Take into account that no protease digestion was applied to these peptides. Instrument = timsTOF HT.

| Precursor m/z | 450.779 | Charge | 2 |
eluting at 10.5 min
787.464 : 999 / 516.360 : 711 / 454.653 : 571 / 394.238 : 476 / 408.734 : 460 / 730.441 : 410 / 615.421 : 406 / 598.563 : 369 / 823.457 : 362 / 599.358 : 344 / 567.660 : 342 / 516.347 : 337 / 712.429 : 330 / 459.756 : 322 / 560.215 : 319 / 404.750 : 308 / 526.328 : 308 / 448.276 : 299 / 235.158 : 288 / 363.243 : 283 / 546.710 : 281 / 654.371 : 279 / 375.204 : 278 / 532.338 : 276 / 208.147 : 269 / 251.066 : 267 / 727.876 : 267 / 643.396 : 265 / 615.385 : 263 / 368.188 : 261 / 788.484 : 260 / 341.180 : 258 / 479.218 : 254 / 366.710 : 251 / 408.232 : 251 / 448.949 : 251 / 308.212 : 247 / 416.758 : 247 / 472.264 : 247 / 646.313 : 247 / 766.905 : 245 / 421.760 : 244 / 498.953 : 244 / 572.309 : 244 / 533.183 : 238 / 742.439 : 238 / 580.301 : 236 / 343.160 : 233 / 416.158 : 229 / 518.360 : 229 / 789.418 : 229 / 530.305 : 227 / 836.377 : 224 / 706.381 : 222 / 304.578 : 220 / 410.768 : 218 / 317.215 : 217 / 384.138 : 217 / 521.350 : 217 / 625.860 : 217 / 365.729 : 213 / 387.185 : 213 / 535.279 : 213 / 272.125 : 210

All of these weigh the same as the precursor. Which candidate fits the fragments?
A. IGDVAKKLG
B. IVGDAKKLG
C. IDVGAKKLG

Candidate A. Matched b and y fragment ions: 9 for A, 5 for B and 5 for C.

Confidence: 99%
Marked peaks:
317.215	y3 +KLG
516.347	y5 +AK
615.421	y6 +V
308.212	y6++
730.441	y7 +D
365.729	y7++
787.464	y8 +G
394.238	y8++
712.429	b7
404.750	b8-NH3++
272.125	int(GDV)
343.160	int(GDVA)